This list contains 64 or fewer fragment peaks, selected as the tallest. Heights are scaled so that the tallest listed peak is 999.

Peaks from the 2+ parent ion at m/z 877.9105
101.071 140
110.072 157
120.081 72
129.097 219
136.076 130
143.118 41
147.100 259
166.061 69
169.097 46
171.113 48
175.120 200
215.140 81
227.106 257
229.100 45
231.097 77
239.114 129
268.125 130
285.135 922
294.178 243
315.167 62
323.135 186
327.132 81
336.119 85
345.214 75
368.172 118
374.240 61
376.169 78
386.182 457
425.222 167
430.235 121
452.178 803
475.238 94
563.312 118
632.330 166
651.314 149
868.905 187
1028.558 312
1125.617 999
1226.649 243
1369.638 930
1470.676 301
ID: FHTPQSFYDTTPTGR [high, 90%]
Chemical formula: C79H111N21O25 | Matched intensity: 44% | Source protein: ATP binding cassette subfamily C member 3 (ABCC3, F1NM51) | Location: 1055-1069 | Species: Gallus gallus | Residues the ladder does not order: F1-H2, P4-D9, P12-G14
Ion assignments: y1 = 175.120, y4 = 430.235, y6 = 632.330, y12 = 1369.638, y13 = 1470.676, b2 = 285.135, b3 = 386.182, b3-H2O = 368.172, precursor-H2O(2+) = 868.905, int. HT = 239.114, imm(Q) = 101.071, imm(H) = 110.072, imm(F) = 120.081, imm(Y) = 136.076

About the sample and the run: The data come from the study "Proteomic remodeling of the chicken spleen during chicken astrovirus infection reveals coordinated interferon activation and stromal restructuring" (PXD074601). The specimen is from Gallus gallus. The sample: strain: specific-pathogen-free White Leghorn; material: spleen; time: 4 days post-infection. The digesting enzyme was trypsin. Instrument = Q Exactive.